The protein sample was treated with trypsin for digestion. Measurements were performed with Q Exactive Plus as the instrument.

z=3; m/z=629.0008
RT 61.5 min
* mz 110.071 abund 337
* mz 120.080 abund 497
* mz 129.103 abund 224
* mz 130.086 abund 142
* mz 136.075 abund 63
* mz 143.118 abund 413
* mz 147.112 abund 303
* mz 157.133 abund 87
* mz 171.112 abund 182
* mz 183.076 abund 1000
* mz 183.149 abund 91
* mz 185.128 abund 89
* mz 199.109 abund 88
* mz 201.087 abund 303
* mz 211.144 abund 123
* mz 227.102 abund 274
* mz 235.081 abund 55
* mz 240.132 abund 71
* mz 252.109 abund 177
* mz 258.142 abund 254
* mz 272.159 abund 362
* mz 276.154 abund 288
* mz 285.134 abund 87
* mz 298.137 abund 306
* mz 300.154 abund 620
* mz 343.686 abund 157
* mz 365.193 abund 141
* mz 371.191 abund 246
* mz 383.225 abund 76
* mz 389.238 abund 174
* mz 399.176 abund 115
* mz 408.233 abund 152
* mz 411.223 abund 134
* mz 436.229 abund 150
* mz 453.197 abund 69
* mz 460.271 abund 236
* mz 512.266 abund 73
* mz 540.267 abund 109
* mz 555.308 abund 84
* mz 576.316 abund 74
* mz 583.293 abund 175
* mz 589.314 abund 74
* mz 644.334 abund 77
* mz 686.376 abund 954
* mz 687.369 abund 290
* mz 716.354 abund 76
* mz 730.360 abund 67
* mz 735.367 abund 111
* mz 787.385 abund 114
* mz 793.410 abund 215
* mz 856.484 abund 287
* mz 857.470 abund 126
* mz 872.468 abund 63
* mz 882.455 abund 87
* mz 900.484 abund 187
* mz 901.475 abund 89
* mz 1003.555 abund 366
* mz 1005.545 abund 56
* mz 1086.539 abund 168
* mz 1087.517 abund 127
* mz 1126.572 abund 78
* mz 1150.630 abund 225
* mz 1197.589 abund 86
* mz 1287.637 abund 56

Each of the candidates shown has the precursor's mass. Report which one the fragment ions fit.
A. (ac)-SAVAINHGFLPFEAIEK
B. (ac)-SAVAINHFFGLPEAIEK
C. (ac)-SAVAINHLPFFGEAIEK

Answer: B
For the b and y ions, the match counts are 12 for A, 18 for B and 12 for C.

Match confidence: 0.99
Peak labels:
  110.071 immonium H
  120.080 immonium F
  129.103 y1-H2O
  130.086 y1-NH3
  143.118 int. AV-CO
  147.112 y1
  157.133 int. AI-CO
  171.112 int. AV
  183.076 b2-H2O
  183.149 int. LP-CO
  185.128 int. AI
  199.109 int. PE-CO
  201.087 b2
  211.144 int. LP
  227.102 int. PE
  252.109 int. NH
  258.142 y2-H2O
  272.159 a3
  276.154 y2
  285.134 int. HF
  298.137 int. PEA
  300.154 b3
  343.686 y6^2
  365.193 int. INH
  371.191 b4
  389.238 y3
  399.176 int. NHF
  411.223 int. LPEA
  436.229 int. AINH
  460.271 y4
  540.267 int. PEAIE
  589.314 y5
  644.334 y11^2
  686.376 y6
  735.367 b7
  793.410 y14^2
  856.484 y8
  882.455 b8
  1003.555 y9
  1086.539 b10
  1150.630 y10